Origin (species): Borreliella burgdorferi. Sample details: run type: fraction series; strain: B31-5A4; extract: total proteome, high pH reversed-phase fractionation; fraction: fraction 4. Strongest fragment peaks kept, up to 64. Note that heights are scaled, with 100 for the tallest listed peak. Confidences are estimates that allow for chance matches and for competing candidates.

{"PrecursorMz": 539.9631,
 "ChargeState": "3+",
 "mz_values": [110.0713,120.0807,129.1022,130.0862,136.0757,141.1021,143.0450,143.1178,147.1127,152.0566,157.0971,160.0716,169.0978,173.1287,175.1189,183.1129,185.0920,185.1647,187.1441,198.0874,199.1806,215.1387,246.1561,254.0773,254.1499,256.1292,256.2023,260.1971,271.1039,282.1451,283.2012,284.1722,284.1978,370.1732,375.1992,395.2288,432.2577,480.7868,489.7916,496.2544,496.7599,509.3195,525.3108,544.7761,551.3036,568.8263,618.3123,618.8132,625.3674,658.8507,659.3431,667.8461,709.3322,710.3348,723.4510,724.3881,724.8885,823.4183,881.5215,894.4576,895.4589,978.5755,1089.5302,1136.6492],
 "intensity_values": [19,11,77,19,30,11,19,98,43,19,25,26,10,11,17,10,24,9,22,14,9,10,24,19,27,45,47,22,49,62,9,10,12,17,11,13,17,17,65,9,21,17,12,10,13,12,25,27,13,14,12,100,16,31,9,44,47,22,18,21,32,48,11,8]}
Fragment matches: nothing assigned
Best match: unassigned
Neutral mass: 1616.867 Da